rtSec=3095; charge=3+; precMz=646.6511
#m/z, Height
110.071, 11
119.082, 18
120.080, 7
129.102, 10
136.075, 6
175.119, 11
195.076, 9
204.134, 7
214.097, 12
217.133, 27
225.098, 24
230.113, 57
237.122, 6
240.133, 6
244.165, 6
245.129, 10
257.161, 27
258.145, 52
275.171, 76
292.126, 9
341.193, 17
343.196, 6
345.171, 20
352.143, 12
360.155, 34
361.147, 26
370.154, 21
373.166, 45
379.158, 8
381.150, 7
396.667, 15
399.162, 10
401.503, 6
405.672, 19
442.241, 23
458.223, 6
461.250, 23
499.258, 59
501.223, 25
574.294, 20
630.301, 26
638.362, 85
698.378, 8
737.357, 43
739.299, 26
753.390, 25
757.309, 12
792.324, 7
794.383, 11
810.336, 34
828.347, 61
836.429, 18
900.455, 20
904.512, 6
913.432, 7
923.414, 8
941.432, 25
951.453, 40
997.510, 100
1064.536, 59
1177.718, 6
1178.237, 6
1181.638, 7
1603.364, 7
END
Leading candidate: SHSSPSSSALPFDPVTHGK
ID confidence: confident
Formula: C84H128N24O29
Calculated monoisotopic mass: 1936.9279 Da
Precursor mass error: +1.8 ppm
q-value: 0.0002
Protein: Vigilin (A0A0F7SKU2)
Residues: 450-468
Species: Phaffia rhodozyma
Precursor neutral mass: 1936.931 Da
Fragment annotation: 110.071 immonium H, 120.080 immonium F, 129.102 y1-18, 204.134 y2, 217.133 int PF-28, 225.098 b2, 245.129 int PF, 292.126 b6(2+), 341.193 y3, 360.155 int PFD, 370.154 b8-18(2+), 379.158 b8(2+), 381.150 b4-18, 399.162 b4, 405.672 b9-18(2+), 442.241 y4, 499.258 y9(2+), 638.362 y6, 739.299 b8-18, 753.390 y7, 757.309 b8, 810.336 b9-18, 828.347 b9, 900.455 y8, 913.432 a10, 923.414 b10-18, 941.432 b10, 997.510 y9, 1181.638 y11

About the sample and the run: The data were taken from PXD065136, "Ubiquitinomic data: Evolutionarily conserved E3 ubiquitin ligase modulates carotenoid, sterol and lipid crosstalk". The sample was obtained from Phaffia rhodozyma. Experimental condition: strain: CBS 6938; material: cells; time: 12 h culture; extract: K-ε-GG ubiquitin remnant peptide enrichment. Digest: trypsin. MS/MS on Q Exactive HF-X, fragmentation by HCD.